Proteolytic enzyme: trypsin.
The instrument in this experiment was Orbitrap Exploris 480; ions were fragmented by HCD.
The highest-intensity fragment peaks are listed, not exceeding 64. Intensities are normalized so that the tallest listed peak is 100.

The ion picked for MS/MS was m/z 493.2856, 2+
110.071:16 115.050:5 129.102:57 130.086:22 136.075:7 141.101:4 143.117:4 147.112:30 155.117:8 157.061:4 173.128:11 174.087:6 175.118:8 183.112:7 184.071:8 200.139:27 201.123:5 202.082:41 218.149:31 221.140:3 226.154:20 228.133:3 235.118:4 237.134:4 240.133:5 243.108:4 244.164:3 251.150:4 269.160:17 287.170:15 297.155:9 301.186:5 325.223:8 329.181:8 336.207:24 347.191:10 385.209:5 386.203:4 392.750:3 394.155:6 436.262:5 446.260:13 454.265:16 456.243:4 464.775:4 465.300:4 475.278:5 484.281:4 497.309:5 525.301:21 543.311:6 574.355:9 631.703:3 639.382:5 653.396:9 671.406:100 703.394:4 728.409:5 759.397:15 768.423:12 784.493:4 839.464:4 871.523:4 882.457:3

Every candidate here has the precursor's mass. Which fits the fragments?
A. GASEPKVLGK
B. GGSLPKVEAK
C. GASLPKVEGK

Answer B: GGSLPKVEAK. Tally of matched b and y ions: 3 for A, 17 for B and 5 for C.

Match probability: 99%
Assignments: [(147.112, "y1"), (218.149, "y2"), (347.191, "y3"), (446.260, "y4"), (574.355, "y5"), (671.406, "y6"), (336.207, "y6++"), (784.493, "y7"), (392.750, "y7++"), (871.523, "y8"), (436.262, "y8++"), (464.775, "y9++"), (115.050, "b2"), (202.082, "b3"), (639.382, "b7"), (768.423, "b8"), (839.464, "b9"), (129.102, "y1-H2O"), (130.086, "y1-NH3"), (200.139, "y2-H2O"), (201.123, "y2-NH3"), (329.181, "y3-H2O"), (653.396, "y6-H2O"), (184.071, "b3-H2O"), (297.155, "b4-H2O"), (174.087, "a3"), (484.281, "precursor-H2O++"), (226.154, "internal PK"), (325.223, "internal PKV"), (454.265, "internal PKVE"), (525.301, "internal PKVEA")]